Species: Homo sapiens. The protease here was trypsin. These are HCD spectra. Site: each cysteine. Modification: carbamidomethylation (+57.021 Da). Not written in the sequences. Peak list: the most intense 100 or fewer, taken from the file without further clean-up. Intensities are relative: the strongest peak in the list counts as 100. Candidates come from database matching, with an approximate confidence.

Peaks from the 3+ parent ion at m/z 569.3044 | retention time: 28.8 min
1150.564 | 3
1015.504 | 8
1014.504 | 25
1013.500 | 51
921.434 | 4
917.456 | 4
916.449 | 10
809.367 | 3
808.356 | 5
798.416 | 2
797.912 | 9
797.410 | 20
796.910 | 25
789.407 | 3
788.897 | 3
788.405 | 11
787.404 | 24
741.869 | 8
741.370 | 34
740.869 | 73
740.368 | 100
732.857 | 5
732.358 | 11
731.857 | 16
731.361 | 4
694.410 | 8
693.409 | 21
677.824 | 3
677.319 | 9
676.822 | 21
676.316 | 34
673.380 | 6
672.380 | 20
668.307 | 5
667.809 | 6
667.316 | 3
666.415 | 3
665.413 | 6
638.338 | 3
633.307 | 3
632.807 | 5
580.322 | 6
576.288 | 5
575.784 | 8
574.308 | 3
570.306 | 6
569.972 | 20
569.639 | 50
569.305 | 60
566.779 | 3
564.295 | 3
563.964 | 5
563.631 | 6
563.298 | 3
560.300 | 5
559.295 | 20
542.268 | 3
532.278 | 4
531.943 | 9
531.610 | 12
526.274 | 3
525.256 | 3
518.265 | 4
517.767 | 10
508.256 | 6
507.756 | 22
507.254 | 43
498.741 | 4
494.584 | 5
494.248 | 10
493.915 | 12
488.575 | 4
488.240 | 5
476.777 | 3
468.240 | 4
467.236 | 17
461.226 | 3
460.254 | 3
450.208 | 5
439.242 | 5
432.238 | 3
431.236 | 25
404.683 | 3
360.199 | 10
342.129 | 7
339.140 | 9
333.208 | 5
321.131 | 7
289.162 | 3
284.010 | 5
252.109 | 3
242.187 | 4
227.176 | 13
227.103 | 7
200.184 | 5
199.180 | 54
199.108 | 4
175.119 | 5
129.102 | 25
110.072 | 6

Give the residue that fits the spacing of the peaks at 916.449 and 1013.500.
Taking the difference yields 97.051, in agreement with proline (P), residue mass 97.053.

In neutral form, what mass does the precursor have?
That works out to 1704.891 Da: (m/z − 1.00728) × 3.

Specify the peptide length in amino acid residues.
Length: 15 residues.

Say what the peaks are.
imm(H) (110.072) | y1 (175.119) | PE-CO internal (199.108) | a2 (199.180) | a2 isotope (200.184) | PE internal (227.103) | b2 (227.176) | LK internal (242.187) | NH internal (252.109) | y2 (289.162) | SNH-H2O internal (321.131) | SNH internal (339.140) | PED internal (342.129) | y3 (360.199) | y4 (431.236) | y4 isotope (432.238) | b8++ (460.254) | KSNH internal (467.236) | KSNH internal isotope (468.240) | y13+++ (493.915) | y13+++ isotope (494.248) | y13+++ 2nd isotope (494.584) | y9-NH3++ (498.741) | y9++ (507.254) | y9++ isotope (507.756) | y9++ 2nd isotope (508.256) | b9++ (517.767) | b9++ isotope (518.265) | y14+++ (531.610) | y14+++ isotope (531.943) | y14+++ 2nd isotope (532.278) | y5-NH3 (542.268) | y5 (559.295) | y5 isotope (560.300) | prec-H2O+++ (563.298) | prec-NH3+++ (563.631) | prec-NH3+++ isotope (563.964) | prec-NH3+++ 2nd isotope (564.295) | y10-H2O++ (566.779) | prec+++ (569.305) | prec+++ isotope (569.639) | prec+++ 2nd isotope (569.972) | prec+++ 3rd isotope (570.306) | b10++ (574.308) | y10++ (575.784) | y10++ isotope (576.288) | y11++ (632.807) | y11++ isotope (633.307) | b11++ (638.338) | a6 (665.413) | a6 isotope (666.415) | y12-H2O++ (667.316) | y12-NH3++ (667.809) | y12-NH3++ isotope (668.307) | y6 (672.380) | y6 isotope (673.380) | y12++ (676.316) | y12++ isotope (676.822) | y12++ 2nd isotope (677.319) | y12++ 3rd isotope (677.824) | b6 (693.409) | b6 isotope (694.410) | y13-H2O++ (731.361) | y13-NH3++ (731.857) | y13-NH3++ isotope (732.358) | y13-NH3++ 2nd isotope (732.857) | y13++ (740.368) | y13++ isotope (740.869) | y13++ 2nd isotope (741.370) | y13++ 3rd isotope (741.869) | y7 (787.404) | y7 isotope (788.405) | y7 2nd isotope (789.407) | y14++ (796.910) | y14++ isotope (797.410) | y14++ 2nd isotope (797.912) | y14++ 3rd isotope (798.416) | y8 (916.449) | y8 isotope (917.456) | y9 (1013.500) | y9 isotope (1014.504) | y9 2nd isotope (1015.504) | y10 (1150.564)

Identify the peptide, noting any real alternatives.
LLKSNHPEDLQAANR, secure, 99%